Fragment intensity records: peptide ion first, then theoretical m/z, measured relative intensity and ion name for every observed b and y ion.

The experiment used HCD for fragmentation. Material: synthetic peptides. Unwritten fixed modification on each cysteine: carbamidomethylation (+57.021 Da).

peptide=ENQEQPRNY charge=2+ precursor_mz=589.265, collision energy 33
182.081 4 y1
244.093 3 b2
372.151 4 b3
452.225 5 y3
501.194 3 b4
549.278 100 y4
677.337 31 y5
806.379 29 y6
934.438 15 y7

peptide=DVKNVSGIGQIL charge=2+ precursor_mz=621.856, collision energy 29
132.102 17 y1
215.103 14 b2
245.186 81 y2
343.198 6 b3
350.685 1 b7^2
373.245 3 y3
407.227 19 b8^2
430.266 10 y4
435.738 17 b9^2
457.241 9 b4
499.767 21 b10^2
543.350 3 y5
556.309 63 b5
643.341 14 b6
687.404 9 y7
700.362 34 b7
786.472 3 y8
813.446 59 b8
870.468 14 b9
900.515 2 y9
998.527 100 b10
1028.610 9 y10
1111.611 6 b11

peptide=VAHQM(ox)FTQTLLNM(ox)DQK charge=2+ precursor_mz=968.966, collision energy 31
147.113 17 y1
275.171 44 y2
308.172 100 b3
390.198 33 y3
436.230 54 b4
537.234 32 y4
583.266 33 b5
587.290 40 b10^2
651.277 53 y5
730.334 25 b6
764.361 42 y6
774.371 11 b13^2
831.382 19 b7
877.445 25 y7
883.914 56 y14^2
919.432 21 y15^2
959.440 26 b8
978.492 29 y8
1060.488 17 b9
1106.551 17 y9
1173.572 32 b10
1207.599 35 y10
1286.656 32 b11
1354.667 22 y11
1400.699 14 b12
1501.703 17 y12
1629.761 8 y13

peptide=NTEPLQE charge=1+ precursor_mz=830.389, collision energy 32
216.098 29 b2
276.119 47 y2
345.140 13 b3
389.203 9 y3
442.193 5 b4
486.256 100 y4

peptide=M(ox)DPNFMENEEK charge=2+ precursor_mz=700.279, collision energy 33
147.113 33 y1
263.070 89 b2
276.155 25 y2
360.122 6 b3
405.198 10 y3
474.165 5 b4
519.241 39 y4
569.248 53 y9^2
621.234 9 b5
648.284 44 y5
752.274 4 b6
779.324 61 y6
926.392 57 y7
1040.435 47 y8
1137.488 100 y9
1252.515 8 y10

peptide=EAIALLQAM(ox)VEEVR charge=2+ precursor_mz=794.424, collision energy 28
175.119 12 y1
201.087 30 b2
274.187 12 y2
314.171 44 b3
385.208 75 b4
403.230 16 y3
489.240 4 y8^2
498.292 58 b5
532.273 18 y4
545.782 10 y9^2
602.324 6 y10^2
611.376 19 b6
631.341 12 y5
637.842 7 y11^2
694.384 5 y12^2
739.435 6 b7
778.376 27 y6
810.472 7 b8
849.413 70 y7
957.507 3 b9
977.472 100 y8
1056.576 3 b10
1090.556 88 y9
1185.618 2 b11
1203.640 34 y10
1274.677 26 y11
1314.661 1 b12
1387.761 1 y12

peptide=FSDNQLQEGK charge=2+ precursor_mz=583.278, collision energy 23
147.113 4 y1
204.134 39 y2
235.108 43 b2
333.177 43 y3
350.135 13 b3
461.235 43 y4
464.178 13 b4
466.228 9 y8^2
509.744 22 y9^2
592.236 17 b5
702.378 17 y6
705.320 13 b6
816.421 35 y7
833.379 13 b7
931.448 100 y8
962.421 13 b8
1018.480 70 y9

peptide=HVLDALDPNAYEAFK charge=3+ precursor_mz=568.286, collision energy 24
147.113 2 y1
237.135 9 b2
294.181 2 y2
325.187 4 b6^2
350.219 3 b3
365.218 4 y3
382.701 2 b7^2
431.227 2 b8^2
465.246 7 b4
470.232 100 y8^2
488.248 1 b9^2
494.261 4 y4
523.767 3 b10^2
527.746 8 y9^2
536.283 46 b5
649.367 23 b6
657.324 13 y5
728.361 13 y6
764.394 54 b7
842.404 11 y7
939.457 27 y8
1054.484 5 y9

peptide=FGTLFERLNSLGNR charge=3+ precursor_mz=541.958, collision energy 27
205.097 11 b2
306.145 11 b3
346.183 5 y3
419.229 1 b4
459.267 2 y4
465.267 5 y8^2
529.789 21 y9^2
546.299 4 y5
603.323 100 y10^2
659.865 46 y11^2
710.389 35 y12^2
738.900 49 y13^2

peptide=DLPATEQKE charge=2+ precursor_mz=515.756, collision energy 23
229.118 8 b2
401.701 100 y7^2
634.304 3 y5
705.341 2 y6
802.394 21 y7

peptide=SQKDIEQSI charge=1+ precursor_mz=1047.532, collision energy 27
216.098 24 b2
344.193 13 b3
459.220 69 b4
572.304 87 b5
701.346 100 b6
829.405 73 b7
832.441 53 y7
916.437 54 b8

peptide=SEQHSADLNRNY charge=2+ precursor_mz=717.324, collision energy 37
182.081 1 y1
217.082 15 b2
296.124 2 y2
345.140 6 b3
452.225 5 y3
482.199 10 b4
545.257 16 y9^2
566.268 11 y4
569.231 7 b5
569.765 3 b10^2
609.286 1 y10^2
626.787 2 b11^2
673.808 1 y11^2
679.352 51 y5
755.295 7 b7
794.379 22 y6
865.416 39 y7
868.380 1 b8
952.448 100 y8
982.422 1 b9
1089.507 31 y9
1217.566 5 y10

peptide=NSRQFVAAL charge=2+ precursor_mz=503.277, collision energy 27
132.102 36 y1
203.139 47 y2
274.176 7 y3
317.159 5 b5^2
358.183 11 b3
366.693 14 b6^2
402.212 16 b7^2
437.730 5 b8^2
486.242 3 b4
633.310 25 b5
732.379 56 b6
803.416 100 b7
874.453 49 b8